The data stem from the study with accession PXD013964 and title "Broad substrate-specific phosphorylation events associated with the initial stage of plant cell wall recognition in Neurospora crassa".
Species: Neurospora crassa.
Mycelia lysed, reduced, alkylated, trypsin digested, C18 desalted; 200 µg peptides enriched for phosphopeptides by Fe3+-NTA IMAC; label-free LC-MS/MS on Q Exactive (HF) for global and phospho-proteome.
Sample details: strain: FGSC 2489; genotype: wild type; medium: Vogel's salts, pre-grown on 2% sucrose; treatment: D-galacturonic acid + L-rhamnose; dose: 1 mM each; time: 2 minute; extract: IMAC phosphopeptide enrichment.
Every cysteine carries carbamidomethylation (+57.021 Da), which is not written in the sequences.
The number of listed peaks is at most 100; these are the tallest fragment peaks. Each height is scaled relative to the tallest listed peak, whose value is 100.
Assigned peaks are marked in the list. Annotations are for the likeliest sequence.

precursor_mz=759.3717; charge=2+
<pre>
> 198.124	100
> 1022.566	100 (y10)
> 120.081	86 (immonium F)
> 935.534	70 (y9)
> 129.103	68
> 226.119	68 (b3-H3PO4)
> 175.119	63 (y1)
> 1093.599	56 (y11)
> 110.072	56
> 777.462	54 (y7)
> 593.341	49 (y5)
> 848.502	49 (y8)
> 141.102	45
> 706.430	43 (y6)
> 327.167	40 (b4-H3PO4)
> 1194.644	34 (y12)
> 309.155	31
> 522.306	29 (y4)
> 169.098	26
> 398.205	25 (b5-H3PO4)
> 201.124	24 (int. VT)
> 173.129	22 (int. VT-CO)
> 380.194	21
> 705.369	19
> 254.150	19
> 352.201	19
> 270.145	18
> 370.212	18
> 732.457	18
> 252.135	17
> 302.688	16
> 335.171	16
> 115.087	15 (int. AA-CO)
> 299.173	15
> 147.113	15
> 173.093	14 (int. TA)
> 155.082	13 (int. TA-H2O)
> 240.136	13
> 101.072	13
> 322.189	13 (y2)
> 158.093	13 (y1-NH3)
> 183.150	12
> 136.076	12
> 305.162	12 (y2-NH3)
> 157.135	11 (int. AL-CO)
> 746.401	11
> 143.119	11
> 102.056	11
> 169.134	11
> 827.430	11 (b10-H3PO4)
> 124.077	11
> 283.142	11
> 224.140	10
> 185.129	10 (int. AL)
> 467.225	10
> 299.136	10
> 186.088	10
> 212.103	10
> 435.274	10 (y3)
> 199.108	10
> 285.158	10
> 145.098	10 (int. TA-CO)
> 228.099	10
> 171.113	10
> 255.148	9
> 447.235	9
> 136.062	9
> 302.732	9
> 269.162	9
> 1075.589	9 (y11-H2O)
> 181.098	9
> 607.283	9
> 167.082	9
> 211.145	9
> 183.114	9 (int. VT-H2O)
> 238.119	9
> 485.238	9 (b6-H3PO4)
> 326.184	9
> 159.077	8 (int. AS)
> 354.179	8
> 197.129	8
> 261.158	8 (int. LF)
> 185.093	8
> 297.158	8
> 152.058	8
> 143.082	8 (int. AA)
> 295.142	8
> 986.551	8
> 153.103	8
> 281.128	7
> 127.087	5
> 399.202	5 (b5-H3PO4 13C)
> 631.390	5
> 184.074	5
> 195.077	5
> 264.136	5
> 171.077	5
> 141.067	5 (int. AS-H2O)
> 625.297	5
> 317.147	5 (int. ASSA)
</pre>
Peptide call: GS(ph)VTASSAALASLFR, 90%; or GSVT(ph)ASSAALASLFR, 5%
Modifications: phosphorylation on S2; Formula: C62H105N18O24P; Monoisotopic mass: 1516.7287 Da; Explained intensity: 52%; Backbone bonds with an ion: 12 of 14; Neutral mass: 1516.729 Da; Residues the ladder does not order: G1-V3